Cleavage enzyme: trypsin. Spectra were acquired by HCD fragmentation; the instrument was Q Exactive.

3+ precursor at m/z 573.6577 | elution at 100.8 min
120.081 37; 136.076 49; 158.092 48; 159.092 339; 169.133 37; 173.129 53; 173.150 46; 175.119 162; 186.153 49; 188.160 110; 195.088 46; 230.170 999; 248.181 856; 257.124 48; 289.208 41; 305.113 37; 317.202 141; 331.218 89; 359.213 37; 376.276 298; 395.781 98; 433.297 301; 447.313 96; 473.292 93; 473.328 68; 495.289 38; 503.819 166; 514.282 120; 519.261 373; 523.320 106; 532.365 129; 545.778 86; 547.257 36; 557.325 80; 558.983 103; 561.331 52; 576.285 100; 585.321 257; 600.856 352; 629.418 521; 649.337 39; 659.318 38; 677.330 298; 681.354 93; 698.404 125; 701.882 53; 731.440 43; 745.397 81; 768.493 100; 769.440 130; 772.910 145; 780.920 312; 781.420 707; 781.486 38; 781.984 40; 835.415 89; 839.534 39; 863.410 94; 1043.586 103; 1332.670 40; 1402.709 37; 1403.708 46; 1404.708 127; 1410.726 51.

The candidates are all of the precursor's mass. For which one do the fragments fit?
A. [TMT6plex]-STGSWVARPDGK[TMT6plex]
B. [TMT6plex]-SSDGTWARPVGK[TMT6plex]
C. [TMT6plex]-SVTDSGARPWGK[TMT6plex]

Option B.

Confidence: high
Interpreted peaks: 230.170 is tag ion | 629.418 is y4 | 519.261 is b3 | 600.856 is y9 2+ | 159.092 is imm(W) | 433.297 is y2 | 677.330 is b5 | 376.276 is y1 | 317.202 is b1 | 532.365 is y3 | 576.285 is b4 | 768.493 is y5-NH3 | 863.410 is b6 | 835.415 is a6 | 545.778 is b8 2+ | 701.882 is y11 2+ | 289.208 is a1 | 649.337 is a5 | 839.534 is y6-NH3 | 659.318 is b5-H2O